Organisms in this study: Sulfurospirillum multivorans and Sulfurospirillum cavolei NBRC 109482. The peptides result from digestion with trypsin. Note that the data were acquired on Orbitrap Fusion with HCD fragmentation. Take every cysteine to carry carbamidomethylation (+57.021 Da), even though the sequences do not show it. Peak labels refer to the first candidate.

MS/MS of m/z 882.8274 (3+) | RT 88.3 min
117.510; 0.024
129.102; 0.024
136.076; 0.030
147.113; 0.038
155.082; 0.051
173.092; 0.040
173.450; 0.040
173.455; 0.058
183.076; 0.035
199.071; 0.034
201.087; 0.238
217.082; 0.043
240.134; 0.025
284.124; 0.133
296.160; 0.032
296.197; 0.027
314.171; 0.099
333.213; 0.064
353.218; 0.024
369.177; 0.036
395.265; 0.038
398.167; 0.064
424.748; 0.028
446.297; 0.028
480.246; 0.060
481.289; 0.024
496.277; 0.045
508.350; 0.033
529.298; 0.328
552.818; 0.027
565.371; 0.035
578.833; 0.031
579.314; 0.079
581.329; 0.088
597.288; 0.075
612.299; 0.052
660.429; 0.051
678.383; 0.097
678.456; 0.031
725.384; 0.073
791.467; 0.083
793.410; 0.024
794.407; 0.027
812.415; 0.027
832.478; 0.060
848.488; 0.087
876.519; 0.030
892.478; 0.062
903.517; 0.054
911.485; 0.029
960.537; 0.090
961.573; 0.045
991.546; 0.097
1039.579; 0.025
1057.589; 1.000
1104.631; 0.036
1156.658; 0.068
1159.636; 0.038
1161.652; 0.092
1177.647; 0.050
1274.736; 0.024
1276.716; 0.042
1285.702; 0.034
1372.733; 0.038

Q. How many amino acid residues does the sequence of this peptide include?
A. Its length is 27 residues.

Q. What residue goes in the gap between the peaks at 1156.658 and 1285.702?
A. Spacing 129.044 -> glutamate (E), residue mass 129.043.

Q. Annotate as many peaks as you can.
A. 147.11 = y1 +K; 333.21 = y3 +SV; 446.30 = y4 +I; 660.43 = y6 +TL; 832.48 = y8 +GD; 903.52 = y9 +A; 960.54 = y10 +G; 1057.59 = y11 +P; 529.30 = y11(2+); 1156.66 = y12 +V; 578.83 = y12(2+); 1285.70 = y13 +E; 1372.73 = y14 +S; 201.09 = b2 +EA; 314.17 = b3 +L; 597.29 = b6 +PGE; 793.41 = b8 +PV; 892.48 = b9 +V; 991.55 = b10 +V; 1104.63 = b11 +L; 1161.65 = b12 +G; 1274.74 = b13 +L; 129.10 = y1-18; 1039.58 = y11-18; 183.08 = b2-18; 296.16 = b3-18; 173.09 = a2; 155.08 = int PG; 199.07 = int SE-18; 217.08 = int SE; 284.12 = int PGE; 296.20 = int PVV; 395.27 = int PVVV; 398.17 = int PGAGD; 480.25 = int PGEPV; 508.35 = int PVVVL; 565.37 = int PVVVLG; 579.31 = int PGEPVV

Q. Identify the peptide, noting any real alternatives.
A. EALPGEPVVVLGLSEVPGAGDTLISVK
Match confidence: very strong

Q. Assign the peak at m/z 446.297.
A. The ion at m/z 446.297 is y4, corresponding to the last 4 residues (ISVK), charge 1+.

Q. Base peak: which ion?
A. m/z: 1057.589 | Ion: y11 | Description: the last 11 residues (PGAGDTLISVK), charge 1+